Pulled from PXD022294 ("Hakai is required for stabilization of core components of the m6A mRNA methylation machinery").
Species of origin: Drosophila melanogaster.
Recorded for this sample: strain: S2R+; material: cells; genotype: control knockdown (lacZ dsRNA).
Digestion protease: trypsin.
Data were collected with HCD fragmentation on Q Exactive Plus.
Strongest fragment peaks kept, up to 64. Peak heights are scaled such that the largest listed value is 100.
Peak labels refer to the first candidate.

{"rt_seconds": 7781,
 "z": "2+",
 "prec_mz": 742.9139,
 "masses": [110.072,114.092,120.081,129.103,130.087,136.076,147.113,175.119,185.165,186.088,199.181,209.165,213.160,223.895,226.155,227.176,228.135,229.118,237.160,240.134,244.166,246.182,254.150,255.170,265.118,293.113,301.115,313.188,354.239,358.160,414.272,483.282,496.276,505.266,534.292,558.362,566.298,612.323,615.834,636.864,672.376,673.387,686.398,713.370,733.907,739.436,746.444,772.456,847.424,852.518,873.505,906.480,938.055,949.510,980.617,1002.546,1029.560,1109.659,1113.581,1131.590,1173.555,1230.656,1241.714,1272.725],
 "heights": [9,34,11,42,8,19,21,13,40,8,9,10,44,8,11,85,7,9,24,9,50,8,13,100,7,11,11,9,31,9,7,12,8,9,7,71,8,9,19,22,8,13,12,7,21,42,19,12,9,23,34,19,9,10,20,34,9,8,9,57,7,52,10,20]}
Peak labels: a1 114.09, y1-H2O 129.10, y1-NH3 130.09, y1 147.11, internal-LV-CO 185.17, internal-LV 213.16, a2 227.18, internal-VE 229.12, b2-H2O 237.16, y2 246.18, b2 255.17, internal-PSK 313.19, b3 354.24, internal-VEE 358.16, b4 483.28, y5 558.36, y10++ 566.30, b5 612.32, y11++ 615.83, y12++ 672.38, y6 673.39, b6 713.37, prec-H2O++ 733.91, y7 772.46, y8 873.51, y9 1002.55, y10-H2O 1113.58, y10 1131.59, y11 1230.66
ID: (ac)-VLVEETVDPSKVK [85%]
PTMs: acetylation on the N-terminus
Formula: C66H113N15O23
Calculated monoisotopic mass: 1483.8134 Da
Precursor mass error: -0.1 ppm
Explained intensity: 63%
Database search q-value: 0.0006
From protein: Filamin-A (cher, Q9VEN1)
Protein positions: 1020-1032
Order not fixed by the main ion series: P9-K11